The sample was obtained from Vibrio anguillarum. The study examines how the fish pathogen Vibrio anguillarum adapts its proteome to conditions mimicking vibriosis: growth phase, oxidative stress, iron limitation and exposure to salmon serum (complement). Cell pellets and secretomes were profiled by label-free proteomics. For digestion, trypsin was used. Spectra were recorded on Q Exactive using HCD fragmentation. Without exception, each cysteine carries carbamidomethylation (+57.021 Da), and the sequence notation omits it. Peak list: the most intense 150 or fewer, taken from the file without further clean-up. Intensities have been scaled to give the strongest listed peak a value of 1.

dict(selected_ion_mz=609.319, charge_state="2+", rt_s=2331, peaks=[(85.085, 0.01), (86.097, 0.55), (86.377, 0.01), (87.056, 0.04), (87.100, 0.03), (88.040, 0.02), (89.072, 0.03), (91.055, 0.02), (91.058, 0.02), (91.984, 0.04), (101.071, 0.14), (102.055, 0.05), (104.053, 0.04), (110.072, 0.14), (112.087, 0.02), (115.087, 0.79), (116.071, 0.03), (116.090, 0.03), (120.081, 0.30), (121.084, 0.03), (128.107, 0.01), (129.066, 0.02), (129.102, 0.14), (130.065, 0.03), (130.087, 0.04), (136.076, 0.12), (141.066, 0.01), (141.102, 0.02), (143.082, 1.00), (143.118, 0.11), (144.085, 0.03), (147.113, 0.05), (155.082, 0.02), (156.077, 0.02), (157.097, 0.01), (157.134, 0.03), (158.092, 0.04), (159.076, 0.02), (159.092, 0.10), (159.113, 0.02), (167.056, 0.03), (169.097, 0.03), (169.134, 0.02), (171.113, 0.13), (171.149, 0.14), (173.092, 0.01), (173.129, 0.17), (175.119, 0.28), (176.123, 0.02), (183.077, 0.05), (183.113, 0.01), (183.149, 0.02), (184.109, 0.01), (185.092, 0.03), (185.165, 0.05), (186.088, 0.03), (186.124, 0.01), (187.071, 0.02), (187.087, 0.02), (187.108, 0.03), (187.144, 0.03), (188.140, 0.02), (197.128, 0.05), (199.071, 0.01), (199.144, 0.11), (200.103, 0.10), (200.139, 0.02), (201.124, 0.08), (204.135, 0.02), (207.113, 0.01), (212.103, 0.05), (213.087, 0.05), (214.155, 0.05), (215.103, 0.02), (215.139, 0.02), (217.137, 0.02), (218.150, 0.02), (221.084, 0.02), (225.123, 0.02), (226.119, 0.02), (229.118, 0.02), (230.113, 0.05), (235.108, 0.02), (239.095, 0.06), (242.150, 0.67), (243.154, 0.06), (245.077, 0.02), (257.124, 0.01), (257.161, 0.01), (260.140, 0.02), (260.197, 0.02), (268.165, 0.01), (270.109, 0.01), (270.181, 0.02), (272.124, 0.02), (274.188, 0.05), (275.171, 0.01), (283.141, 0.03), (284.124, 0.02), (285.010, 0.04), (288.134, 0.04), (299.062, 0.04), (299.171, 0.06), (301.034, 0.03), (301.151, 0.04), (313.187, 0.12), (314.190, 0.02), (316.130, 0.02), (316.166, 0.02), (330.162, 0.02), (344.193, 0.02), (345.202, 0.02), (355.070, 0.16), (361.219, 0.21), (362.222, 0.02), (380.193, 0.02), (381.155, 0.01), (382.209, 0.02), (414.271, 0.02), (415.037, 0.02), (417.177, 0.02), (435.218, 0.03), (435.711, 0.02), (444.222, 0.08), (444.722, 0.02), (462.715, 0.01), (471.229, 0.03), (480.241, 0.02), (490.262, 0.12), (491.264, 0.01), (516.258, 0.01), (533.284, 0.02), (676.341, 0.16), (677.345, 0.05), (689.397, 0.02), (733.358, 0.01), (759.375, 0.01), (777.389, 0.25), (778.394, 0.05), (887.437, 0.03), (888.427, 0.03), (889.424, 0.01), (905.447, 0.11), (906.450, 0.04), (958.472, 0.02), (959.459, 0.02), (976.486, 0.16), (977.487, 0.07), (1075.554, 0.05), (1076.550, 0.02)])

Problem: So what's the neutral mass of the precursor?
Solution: By the relation M = (m/z − 1.00728) × 2, M is 1216.623 Da.

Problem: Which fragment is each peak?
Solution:
| m/z | ion |
|---|---|
| 175.119 | y1 +R |
| 274.188 | y2 +V |
| 361.219 | y3 +S |
| 490.262 | y4 +E |
| 676.341 | y5 +W |
| 777.389 | y6 +T |
| 905.447 | y7 +Q |
| 976.486 | y8 +A |
| 1075.554 | y9 +V |
| 143.082 | b1 +(+43.01)-V |
| 242.150 | b2 +V |
| 313.187 | b3 +A |
| 158.092 | y1-NH3 |
| 257.161 | y2-NH3 |
| 344.193 | y3-NH3 |
| 330.162 | y5-NH3²⁺ |
| 759.375 | y6-H2O |
| 380.193 | y6-H2O²⁺ |
| 887.437 | y7-H2O |
| 888.427 | y7-NH3 |
| 444.222 | y7-H2O²⁺ |
| 958.472 | y8-H2O |
| 959.459 | y8-NH3 |
| 115.087 | a1 |
| 214.155 | a2 |
| 143.118 | internal VA-CO |
| 159.113 | internal SV-CO |
| 169.097 | internal SV-H2O |
| 171.113 | internal VA |
| 187.108 | internal SV |
| 200.103 | internal AQ |
| 212.103 | internal QT-H2O |
| 230.113 | internal QT |
| 260.140 | internal TW-CO |
| 283.141 | internal AQT-H2O |
| 288.134 | internal TW |
| 299.171 | internal VAQ |
| 301.151 | internal AQT |
| 316.130 | internal WE |
| 417.177 | internal TWE |
| 101.071 | immonium Q |
| 102.055 | immonium E |
| 112.087 | immonium R-NH3 |
| 159.092 | immonium W |
| 116.090 | a1 isotope |
| 144.085 | b1 isotope |
| 176.123 | y1 isotope |
| 243.154 | b2 isotope |
| 314.190 | b3 isotope |
| 362.222 | y3 isotope |
| 444.722 | y7-H2O²⁺ isotope |
| 491.264 | y4 isotope |
| 677.345 | y5 isotope |
| 778.394 | y6 isotope |
| 889.424 | y7-NH3 isotope |
| 906.450 | y7 isotope |
| 977.487 | y8 isotope |
| 1076.550 | y9 isotope |

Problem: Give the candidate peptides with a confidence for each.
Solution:
  (+43.01)-VVAQTWESVR (85%)

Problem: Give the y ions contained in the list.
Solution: y1, y2, y3, y4, y5, y6, y7, y8 and y9.

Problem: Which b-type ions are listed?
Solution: b1, b2 and b3.

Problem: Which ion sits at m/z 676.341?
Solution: The m/z 676.341 peak is y5, meaning the last 5 residues (WESVR), charge 1+.